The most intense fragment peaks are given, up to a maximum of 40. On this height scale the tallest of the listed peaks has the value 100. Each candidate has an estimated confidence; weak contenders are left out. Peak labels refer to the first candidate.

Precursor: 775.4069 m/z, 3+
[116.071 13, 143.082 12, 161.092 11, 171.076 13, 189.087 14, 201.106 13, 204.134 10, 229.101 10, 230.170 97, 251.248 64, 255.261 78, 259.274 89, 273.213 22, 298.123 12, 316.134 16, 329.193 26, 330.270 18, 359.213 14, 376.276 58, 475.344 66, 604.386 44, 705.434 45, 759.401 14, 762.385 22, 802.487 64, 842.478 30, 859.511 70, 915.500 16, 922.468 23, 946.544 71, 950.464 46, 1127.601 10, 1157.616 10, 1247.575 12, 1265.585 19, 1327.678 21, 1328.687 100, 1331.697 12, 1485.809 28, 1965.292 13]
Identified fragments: y_1 at 376.276, y_2 at 475.344, y_3 at 604.386, y_4 at 705.434, y_5 at 802.487, y_6 at 859.511, y_7 at 946.544, b_2 at 189.087, b_7 at 950.464, b_10 at 1265.585, y_6-NH3 at 842.478, y_13-NH3²⁺ at 915.500, b_2-H2O at 171.076, b_10-H2O at 1247.575, a_2 at 161.092, a_7 at 922.468, int. PM-CO at 201.106, int. PM at 229.101, int. PMS-H2O at 298.123, int. PMS at 316.134, tag ion at 230.170
Proposed peptide: STSSDDK(tmt)PMSISGPTEVK(tmt)
Certainty: 0.99
Chemical formula: C92[13C]8H168N22[15N]2O36S
Bonds covered: 10 of 17
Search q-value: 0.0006
From protein: non-specific serine/threonine protein kinase (MGAL_10B094102, A0A8B6HFZ0)
Residues: 12-29

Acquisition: Origin (species): Mytilus galloprovincialis. Sample conditions: run type: fraction series; material: gills; mixed conditions: control, solvent control (acetone) and TDCPP 10 µg/L at 7 and 28 days; extract: high pH reversed-phase peptide fraction; fraction: fraction 3. enzyme=trypsin. Measurements were performed with LTQ Orbitrap Elite as the instrument.